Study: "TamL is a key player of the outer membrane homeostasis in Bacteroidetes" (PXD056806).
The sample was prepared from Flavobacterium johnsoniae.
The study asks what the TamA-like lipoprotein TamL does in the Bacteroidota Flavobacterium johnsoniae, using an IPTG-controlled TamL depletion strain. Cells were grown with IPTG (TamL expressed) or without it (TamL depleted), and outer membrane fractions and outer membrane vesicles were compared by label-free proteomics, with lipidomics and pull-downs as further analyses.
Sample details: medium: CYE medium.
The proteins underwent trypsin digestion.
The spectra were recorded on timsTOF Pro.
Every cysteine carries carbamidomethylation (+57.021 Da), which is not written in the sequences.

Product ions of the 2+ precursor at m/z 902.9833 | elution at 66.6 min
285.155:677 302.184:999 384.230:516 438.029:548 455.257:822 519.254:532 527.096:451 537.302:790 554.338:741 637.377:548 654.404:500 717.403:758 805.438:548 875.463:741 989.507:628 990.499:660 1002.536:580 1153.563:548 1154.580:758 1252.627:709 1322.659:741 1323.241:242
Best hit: GINVVAVYGGASITEQAR 90%
PTMs: none; Molecular formula: C78H129N23O26; Monoisotopic mass: 1803.9479 Da; Precursor mass error: +2.3 ppm; Share of listed intensity explained: 40%; Backbone bonds with an ion: 7 of 17; Residues the ladder does not order: G1-N3, V7-Y8, A11-S12, I13-R18
Explained peaks:
285.155  b3
384.230  b4
537.302  b6-NH3
554.338  b6
717.403  y6
875.463  y8
989.507  y10
1322.659  y13